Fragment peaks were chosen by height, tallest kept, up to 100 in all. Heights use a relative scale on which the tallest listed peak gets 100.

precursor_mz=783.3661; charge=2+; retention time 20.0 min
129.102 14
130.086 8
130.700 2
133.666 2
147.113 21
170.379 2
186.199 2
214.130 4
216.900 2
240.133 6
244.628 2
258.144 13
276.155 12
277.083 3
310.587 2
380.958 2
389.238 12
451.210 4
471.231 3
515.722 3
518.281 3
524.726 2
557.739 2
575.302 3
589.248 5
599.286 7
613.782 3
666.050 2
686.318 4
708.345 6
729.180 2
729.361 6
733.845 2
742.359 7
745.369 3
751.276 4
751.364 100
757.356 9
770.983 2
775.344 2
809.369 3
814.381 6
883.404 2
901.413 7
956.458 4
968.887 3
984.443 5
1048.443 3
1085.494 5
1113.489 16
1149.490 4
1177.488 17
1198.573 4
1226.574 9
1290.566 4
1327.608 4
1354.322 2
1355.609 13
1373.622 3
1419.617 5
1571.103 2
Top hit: GREQQSAGSM(+15.99)ELEK, very strong
Theoretical neutral mass: 1564.7151 Da | Mass error: +1.6 ppm | Source protein: RNA helicase (AXG93_1467s1250, A0A176WLM4) | Protein's organism: Marchantia polymorpha | Measured neutral mass: 1564.718 Da | Order taken from the database: G1-R2, E3-Q4
Ions assigned: prec-CH4SO++ = 751.364; y1 = 147.113; b11 = 1177.488; b11-CH4SO = 1113.489; y1-H2O = 129.102; y2-H2O = 258.144; b13-CH4SO = 1355.609; y3 = 389.238; y2 = 276.155; b12-CH4SO = 1226.574; b7 = 757.356; y1-NH3 = 130.086; b9 = 901.413; b5 = 599.286; b8 = 814.381; a7 = 729.361; b10-CH4SO = 984.443; b13 = 1419.617; b11++ = 589.248; b6 = 686.318; b12 = 1290.566; a11 = 1149.490; b2 = 214.130; b9++ = 451.210; y7 = 809.369; b10 = 1048.443; b10-H2O++ = 515.722; b4 = 471.231; y4 = 518.281; y7-CH4SO = 745.369; b10++ = 524.726; b9-H2O = 883.404

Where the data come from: The origin of the sample is Marchantia polymorpha. Cleavage enzyme: trypsin. Mass spectrometer Orbitrap Exploris 480, fragmentation HCD.